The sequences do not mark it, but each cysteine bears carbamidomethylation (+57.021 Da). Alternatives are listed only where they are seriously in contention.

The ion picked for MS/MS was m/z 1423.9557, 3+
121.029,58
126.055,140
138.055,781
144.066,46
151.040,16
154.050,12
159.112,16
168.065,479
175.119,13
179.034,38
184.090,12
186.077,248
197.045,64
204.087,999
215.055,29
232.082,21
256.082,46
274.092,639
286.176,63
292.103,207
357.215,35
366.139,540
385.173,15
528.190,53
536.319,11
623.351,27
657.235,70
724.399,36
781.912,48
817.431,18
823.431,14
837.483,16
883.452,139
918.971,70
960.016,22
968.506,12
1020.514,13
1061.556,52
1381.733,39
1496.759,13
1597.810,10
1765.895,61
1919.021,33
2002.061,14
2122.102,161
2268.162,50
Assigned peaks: y1 = 175.12; y4 = 536.32; y5 = 623.35; y6 = 724.40; y7 = 837.48; y15^2 = 781.91; y16^2 = 817.43; b3 = 286.18; b4 = 357.22; b11 = 968.51; a2 = 159.11; oxonium HexNAc fragment = 138.06; oxonium HexNAc fragment = 144.07; oxonium HexNAc-2H2O = 168.07; oxonium HexNAc-H2O = 186.08; oxonium HexNAc = 204.09; oxonium NeuAc-H2O = 274.09; oxonium NeuAc = 292.10; oxonium HexHexNAc = 366.14; oxonium Hex2HexNAc = 528.19; oxonium HexHexNAcNeuAc = 657.24; Y0^2 = 960.02; Y1^2 = 1061.56; Y0 = 1919.02; Y1 = 2122.10; Y1+Fuc = 2268.16; int(PATD) = 385.17
Ranked matches: {"SVVAPATDGGLN(+2350.83)LTSTFLR": "90%"}
PTMs: an N-glycan of composition HexNAc4Hex5Fuc1NeuAc2 on N12
Explained intensity: 85%
Bonds covered: 8 of 18
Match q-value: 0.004
Source protein: Prostaglandin-H2 D-isomerase (PTGDS, P41222)
Species: Homo sapiens

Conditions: The specimen is from Homo sapiens. Conditions of this sample: material: amniotic fluid. The enzyme used for digestion was trypsin. Instrument = Orbitrap Exploris 480.